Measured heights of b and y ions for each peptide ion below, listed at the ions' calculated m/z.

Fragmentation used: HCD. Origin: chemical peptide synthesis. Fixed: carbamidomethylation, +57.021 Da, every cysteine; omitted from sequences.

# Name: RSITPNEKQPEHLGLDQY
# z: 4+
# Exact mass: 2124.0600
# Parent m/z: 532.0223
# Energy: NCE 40
* m=182.08 h=1000 y(1)
* m=229.64 h=21 b(4)^2
* m=244.14 h=87 b(2)
* m=357.22 h=400 b(3)
* m=399.71 h=28 b(7)^2
* m=458.27 h=935 b(4)
* m=463.76 h=22 b(8)^2
* m=473.24 h=290 b(12)^3
* m=510.94 h=27 b(13)^3
* m=527.79 h=343 b(9)^2
* m=529.95 h=149 b(14)^3
* m=576.31 h=50 b(10)^2
* m=605.98 h=60 b(16)^3
* m=640.83 h=282 b(11)^2
* m=664.34 h=19 y(11)^2
* m=669.37 h=381 b(6)
* m=709.36 h=329 b(12)^2
* m=765.90 h=31 b(13)^2
* m=794.42 h=50 b(14)^2
* m=798.41 h=392 b(7)
* m=908.47 h=39 b(16)^2
* m=926.51 h=217 b(8)
* m=1054.56 h=76 b(9)
$$$$

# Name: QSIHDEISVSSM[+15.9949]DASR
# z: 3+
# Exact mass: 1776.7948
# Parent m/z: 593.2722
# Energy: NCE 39
* m=175.12 h=776 y(1)
* m=216.10 h=76 b(2)
* m=262.15 h=168 y(2)
* m=329.18 h=76 b(3)
* m=333.19 h=1000 y(3)
* m=341.64 h=47 y(6)^2
* m=448.22 h=699 y(4)
* m=466.24 h=80 b(4)
* m=581.27 h=185 b(5)
* m=595.25 h=310 y(5)
* m=682.28 h=426 y(6)
* m=710.31 h=423 b(6)
* m=769.31 h=518 y(7)
* m=868.38 h=54 y(8)
* m=910.43 h=77 b(8)
* m=955.41 h=62 y(9)
$$$$

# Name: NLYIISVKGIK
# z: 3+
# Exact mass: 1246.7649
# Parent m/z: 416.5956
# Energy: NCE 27
* m=147.11 h=682 y(1)
* m=228.13 h=241 b(2)
* m=260.20 h=139 y(2)
* m=316.21 h=118 y(6)^2
* m=317.22 h=210 y(3)
* m=372.75 h=347 y(7)^2
* m=391.20 h=86 b(3)
* m=429.29 h=376 y(8)^2
* m=445.31 h=152 y(4)
* m=510.83 h=542 y(9)^2
* m=544.38 h=102 y(5)
* m=567.37 h=110 y(10)^2
* m=631.41 h=436 y(6)
* m=744.50 h=1000 y(7)
* m=857.58 h=126 y(8)
$$$$

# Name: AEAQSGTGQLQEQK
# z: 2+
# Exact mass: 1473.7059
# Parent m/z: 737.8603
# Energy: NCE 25
* m=147.11 h=194 y(1)
* m=201.09 h=632 b(2)
* m=272.12 h=323 b(3)
* m=275.17 h=230 y(2)
* m=400.18 h=391 b(4)
* m=404.21 h=355 y(3)
* m=466.25 h=6 y(8)^2
* m=487.21 h=285 b(5)
* m=494.76 h=5 y(9)^2
* m=532.27 h=374 y(4)
* m=538.27 h=61 y(10)^2
* m=544.24 h=73 b(6)
* m=602.30 h=394 y(11)^2
* m=637.82 h=780 y(12)^2
* m=645.28 h=129 b(7)
* m=645.36 h=325 y(5)
* m=702.34 h=38 y(13)^2
* m=773.42 h=107 y(6)
* m=830.36 h=76 b(9)
* m=830.44 h=522 y(7)
* m=931.48 h=238 y(8)
* m=943.45 h=111 b(10)
* m=988.51 h=682 y(9)
* m=1071.51 h=101 b(11)
* m=1075.54 h=1000 y(10)
* m=1200.55 h=71 b(12)
* m=1203.60 h=97 y(11)
* m=1274.63 h=97 y(12)
* m=1328.61 h=56 b(13)
$$$$

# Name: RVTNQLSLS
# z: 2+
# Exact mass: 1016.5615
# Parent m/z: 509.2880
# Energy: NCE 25
* m=106.05 h=66 y(1)
* m=219.13 h=472 y(2)
* m=236.14 h=9 b(4)^2
* m=256.18 h=27 b(2)
* m=300.17 h=235 b(5)^2
* m=306.17 h=97 y(3)
* m=356.71 h=212 b(6)^2
* m=400.22 h=401 b(7)^2
* m=419.25 h=25 y(4)
* m=456.77 h=31 b(8)^2
* m=471.27 h=86 b(4)
* m=547.31 h=3 y(5)
* m=599.33 h=528 b(5)
* m=712.41 h=573 b(6)
* m=799.44 h=1000 b(7)
* m=912.53 h=94 b(8)
$$$$

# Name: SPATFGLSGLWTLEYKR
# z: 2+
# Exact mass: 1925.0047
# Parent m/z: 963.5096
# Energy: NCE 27
* m=175.12 h=416 y(1)
* m=256.13 h=199 b(3)
* m=357.18 h=144 b(4)
* m=504.25 h=165 b(5)
* m=785.42 h=130 y(13)^2
* m=809.45 h=237 y(6)
* m=835.95 h=289 y(14)^2
* m=871.47 h=212 y(15)^2
* m=919.99 h=229 y(16)^2
* m=931.49 h=1000 b(10)
* m=995.53 h=432 y(7)
* m=1165.64 h=539 y(9)
* m=1252.67 h=779 y(10)
* m=1365.75 h=214 y(11)
* m=1422.77 h=616 y(12)
* m=1569.84 h=254 y(13)
* m=1670.89 h=301 y(14)
$$$$

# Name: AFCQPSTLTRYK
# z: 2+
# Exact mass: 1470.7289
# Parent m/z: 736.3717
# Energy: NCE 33
* m=147.11 h=21 y(1)
* m=219.11 h=116 b(2)
* m=310.18 h=15 y(2)
* m=379.14 h=192 b(3)
* m=391.23 h=8 y(6)^2
* m=434.75 h=5 y(7)^2
* m=466.28 h=23 y(3)
* m=483.27 h=53 y(8)^2
* m=507.20 h=22 b(4)
* m=547.30 h=9 y(9)^2
* m=567.32 h=51 y(4)
* m=604.25 h=8 b(5)
* m=627.32 h=94 y(10)^2
* m=680.41 h=35 y(5)
* m=700.85 h=37 y(11)^2
* m=781.46 h=37 y(6)
* m=868.49 h=74 y(7)
* m=965.54 h=1000 y(8)
* m=1093.60 h=144 y(9)
* m=1162.57 h=12 b(10)
* m=1253.63 h=90 y(10)
$$$$